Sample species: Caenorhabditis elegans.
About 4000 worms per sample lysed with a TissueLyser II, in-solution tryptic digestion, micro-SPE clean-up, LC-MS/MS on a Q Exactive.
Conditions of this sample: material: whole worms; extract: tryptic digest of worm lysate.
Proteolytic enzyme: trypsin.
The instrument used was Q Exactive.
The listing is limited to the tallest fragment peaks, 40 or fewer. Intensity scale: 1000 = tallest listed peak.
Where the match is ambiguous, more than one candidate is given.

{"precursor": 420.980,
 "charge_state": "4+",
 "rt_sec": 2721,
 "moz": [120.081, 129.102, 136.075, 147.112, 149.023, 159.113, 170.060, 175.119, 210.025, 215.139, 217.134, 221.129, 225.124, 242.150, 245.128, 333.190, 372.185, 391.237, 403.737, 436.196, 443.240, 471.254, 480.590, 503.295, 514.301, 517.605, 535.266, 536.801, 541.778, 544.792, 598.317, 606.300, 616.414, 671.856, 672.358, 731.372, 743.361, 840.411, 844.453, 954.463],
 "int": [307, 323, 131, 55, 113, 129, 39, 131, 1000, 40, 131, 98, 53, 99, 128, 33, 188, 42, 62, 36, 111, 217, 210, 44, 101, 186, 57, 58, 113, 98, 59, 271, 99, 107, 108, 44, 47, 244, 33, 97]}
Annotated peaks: 175.119: y_1; 436.196: y_3; 535.266: y_4; 606.300: y_5; 743.361: y_6; 372.185: y_6++; 840.411: y_7; 954.463: y_8; 541.778: y_9++; 598.317: y_10++; 671.856: y_11++; 480.590: y_12+++; 242.150: b_2; 225.124: b_2-NH3; 503.295: internal FLKN; 120.081: Imm-F; 672.358: y_11++ isotope
Putative IDs:
#1 LQPFLKNPHAVC(+57.02)TR (high, 99%)
Molecular formula: C75H121N23O19S; Theoretical neutral mass: 1679.8930 Da; Bonds covered: 11 of 13; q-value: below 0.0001; Source protein: Saposin B-type domain-containing protein (spp-10, Q18276); Location: 92-105; Measured neutral mass: 1679.891 Da; Order not shown by the fragments: L1-Q2, C12-T13